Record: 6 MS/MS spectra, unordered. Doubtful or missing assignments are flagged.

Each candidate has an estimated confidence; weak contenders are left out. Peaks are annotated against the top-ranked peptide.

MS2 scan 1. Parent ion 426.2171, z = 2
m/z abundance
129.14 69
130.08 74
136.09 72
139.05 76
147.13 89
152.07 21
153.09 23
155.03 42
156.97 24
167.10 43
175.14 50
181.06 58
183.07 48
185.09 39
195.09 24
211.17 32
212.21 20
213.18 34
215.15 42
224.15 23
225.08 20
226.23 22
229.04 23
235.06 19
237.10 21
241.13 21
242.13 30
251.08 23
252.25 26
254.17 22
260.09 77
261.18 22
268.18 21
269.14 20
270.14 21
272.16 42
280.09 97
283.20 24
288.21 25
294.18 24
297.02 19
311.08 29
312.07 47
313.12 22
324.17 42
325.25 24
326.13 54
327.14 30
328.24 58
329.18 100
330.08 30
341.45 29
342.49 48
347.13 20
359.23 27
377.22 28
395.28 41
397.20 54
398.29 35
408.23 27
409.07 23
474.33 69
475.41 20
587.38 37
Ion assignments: 129.14 -> y1-H2O | 147.13 -> y1 | 167.10 -> b2-H3PO4 | 237.10 -> a2 | 242.13 -> y2-H2O | 260.09 -> y2 | 280.09 -> b3-H3PO4 | 359.23 -> y3 | 377.22 -> prec-H3PO4 2+ | 395.28 -> b4-H3PO4 | 474.33 -> y4 | 475.41 -> y4 M+1 | 587.38 -> y5
Putative peptide: S(ph)PLDVLK (prob. 0.90); S(ph)PLDVIK (prob. 0.10)

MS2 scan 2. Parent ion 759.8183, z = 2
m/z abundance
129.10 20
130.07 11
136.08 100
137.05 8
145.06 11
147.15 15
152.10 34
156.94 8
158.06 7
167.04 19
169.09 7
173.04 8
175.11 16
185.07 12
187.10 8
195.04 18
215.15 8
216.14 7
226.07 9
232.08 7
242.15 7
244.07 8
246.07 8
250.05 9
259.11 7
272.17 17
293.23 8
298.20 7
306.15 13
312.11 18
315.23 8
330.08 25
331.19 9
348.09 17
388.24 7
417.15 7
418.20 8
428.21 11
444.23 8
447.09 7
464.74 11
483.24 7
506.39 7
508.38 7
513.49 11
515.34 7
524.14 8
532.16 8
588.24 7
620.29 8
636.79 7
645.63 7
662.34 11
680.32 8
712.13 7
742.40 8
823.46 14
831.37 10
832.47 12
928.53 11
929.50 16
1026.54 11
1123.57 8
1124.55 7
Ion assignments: no assignments
Putative peptide: no peptide assigned

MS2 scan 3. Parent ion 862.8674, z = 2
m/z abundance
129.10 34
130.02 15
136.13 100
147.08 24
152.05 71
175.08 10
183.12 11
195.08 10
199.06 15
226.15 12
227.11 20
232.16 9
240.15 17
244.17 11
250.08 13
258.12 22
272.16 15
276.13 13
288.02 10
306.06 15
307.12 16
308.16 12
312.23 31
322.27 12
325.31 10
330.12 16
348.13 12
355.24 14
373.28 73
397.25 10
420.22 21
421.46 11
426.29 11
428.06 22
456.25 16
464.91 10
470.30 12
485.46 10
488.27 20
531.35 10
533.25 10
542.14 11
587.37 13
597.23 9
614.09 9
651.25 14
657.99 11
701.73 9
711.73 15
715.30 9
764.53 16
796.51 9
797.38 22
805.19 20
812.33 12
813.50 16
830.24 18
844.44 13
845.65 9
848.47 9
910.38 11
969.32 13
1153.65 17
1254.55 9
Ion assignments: 129.10 -> y1-H2O | 147.08 -> y1 | 199.06 -> b2-H2O | 258.12 -> y2-H2O | 276.13 -> y2 | 355.24 -> y3-H2O | 373.28 -> y3 | 456.25 -> b4-H2O | 470.30 -> y4-H2O | 485.46 -> y9 2+ | 488.27 -> y4 | 587.37 -> y5 | 715.30 -> b7-H3PO4 | 797.38 -> y7 | 830.24 -> b8-H3PO4 | 910.38 -> b8-H2O | 969.32 -> y9 | 1153.65 -> y11-H3PO4 | 1254.55 -> b12-H3PO4
Putative peptide: ESEKS(ph)DGDPIVDPEK (prob. 0.90); ES(ph)EKSDGDPIVDPEK (prob. 0.10)

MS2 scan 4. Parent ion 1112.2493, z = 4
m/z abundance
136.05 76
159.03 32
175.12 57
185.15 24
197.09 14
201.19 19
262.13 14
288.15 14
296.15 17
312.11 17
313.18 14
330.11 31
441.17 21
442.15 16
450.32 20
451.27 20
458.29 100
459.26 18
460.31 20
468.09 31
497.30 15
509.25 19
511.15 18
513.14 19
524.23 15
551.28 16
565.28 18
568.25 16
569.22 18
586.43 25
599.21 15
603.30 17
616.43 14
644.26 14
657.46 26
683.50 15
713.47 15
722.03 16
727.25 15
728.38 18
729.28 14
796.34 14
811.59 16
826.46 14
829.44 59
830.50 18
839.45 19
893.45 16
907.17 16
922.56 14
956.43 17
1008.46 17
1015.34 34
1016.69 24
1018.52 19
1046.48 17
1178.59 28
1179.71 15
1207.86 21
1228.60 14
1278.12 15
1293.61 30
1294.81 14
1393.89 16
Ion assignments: no assignments
Putative peptide: not identified

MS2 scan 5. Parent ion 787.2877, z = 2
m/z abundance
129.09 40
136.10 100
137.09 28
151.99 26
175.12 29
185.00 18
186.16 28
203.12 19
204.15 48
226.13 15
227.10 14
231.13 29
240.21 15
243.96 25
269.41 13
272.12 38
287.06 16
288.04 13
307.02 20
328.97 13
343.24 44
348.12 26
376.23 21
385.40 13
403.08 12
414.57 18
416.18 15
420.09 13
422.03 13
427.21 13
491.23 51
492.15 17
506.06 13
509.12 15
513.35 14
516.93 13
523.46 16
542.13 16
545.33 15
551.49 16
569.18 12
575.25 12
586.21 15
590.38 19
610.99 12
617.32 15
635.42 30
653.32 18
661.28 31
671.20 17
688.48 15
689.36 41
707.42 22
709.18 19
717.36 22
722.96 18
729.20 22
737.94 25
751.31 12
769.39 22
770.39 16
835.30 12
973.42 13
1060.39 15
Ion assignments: 129.09 -> y1-H2O | 186.16 -> y2-H2O | 203.12 -> a2 | 204.15 -> y2 | 231.13 -> b2 | 376.23 -> y4 | 416.18 -> b4 | 491.23 -> y5 | 492.15 -> y5 M+1 | 590.38 -> y6 | 661.28 -> y7 | 973.42 -> y10-H3PO4 | 1060.39 -> y11-H3PO4
Putative peptide: DDGQSDS(ph)QAVDGDGK (prob. 0.55); DDGQS(ph)DSQAVDGDGK (prob. 0.45)

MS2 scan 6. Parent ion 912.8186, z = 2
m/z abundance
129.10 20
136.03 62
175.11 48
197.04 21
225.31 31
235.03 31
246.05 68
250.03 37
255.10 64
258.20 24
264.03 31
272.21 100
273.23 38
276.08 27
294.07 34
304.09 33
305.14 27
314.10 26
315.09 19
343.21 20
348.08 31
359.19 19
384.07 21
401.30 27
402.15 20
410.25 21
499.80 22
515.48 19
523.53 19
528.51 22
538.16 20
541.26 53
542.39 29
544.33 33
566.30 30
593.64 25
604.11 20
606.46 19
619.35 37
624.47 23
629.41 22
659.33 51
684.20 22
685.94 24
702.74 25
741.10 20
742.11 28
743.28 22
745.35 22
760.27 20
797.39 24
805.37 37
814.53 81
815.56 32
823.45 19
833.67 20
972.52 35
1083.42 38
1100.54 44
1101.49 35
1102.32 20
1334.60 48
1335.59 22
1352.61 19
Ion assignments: no assignments
Putative peptide: unknown

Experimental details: This one is from Mus musculus. Data were collected on Orbitrap Fusion Lumos. Fragment tolerance: 0.5 m/z.